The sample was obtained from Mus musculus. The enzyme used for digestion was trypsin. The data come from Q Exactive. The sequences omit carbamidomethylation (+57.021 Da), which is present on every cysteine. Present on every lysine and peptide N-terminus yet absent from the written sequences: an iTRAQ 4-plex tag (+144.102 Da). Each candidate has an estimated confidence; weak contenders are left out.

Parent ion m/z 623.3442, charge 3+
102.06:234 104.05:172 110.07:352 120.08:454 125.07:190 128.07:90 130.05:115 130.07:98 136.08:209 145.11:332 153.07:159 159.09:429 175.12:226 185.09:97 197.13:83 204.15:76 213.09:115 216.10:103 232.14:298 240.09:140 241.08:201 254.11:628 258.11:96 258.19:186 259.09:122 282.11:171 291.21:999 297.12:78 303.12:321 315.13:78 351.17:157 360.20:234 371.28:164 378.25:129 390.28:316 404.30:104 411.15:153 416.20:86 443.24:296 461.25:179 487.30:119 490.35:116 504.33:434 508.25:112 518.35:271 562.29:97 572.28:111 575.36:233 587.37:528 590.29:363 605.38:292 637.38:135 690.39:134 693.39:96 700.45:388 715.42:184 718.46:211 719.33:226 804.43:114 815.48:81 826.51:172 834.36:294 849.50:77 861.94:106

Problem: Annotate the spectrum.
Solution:
imm. M	104.05
imm. F	120.08
whole tag	145.11
b1	258.19
y1	291.21
b2	371.28
y2	390.28
y3-NH3	487.30
a3	490.35
y3	504.33
b3	518.35
y4	575.36
b4-H2O	587.37
b4	605.38
y5	690.39
b5-H2O	700.45
b5	718.46
y6	804.43
b6	849.50

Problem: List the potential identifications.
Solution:
#1 LLFSLMNTNDANVK (confidence 0.99)

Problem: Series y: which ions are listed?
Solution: y1, y2, y3, y4, y5 and y6.

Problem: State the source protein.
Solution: Uncharacterized protein C5orf52 homolog (Q9CR34), residues 80 to 93.

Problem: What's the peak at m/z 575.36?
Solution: You are looking at y4 at m/z 575.36, which corresponds to the last 4 residues (ANVK), charge 1+.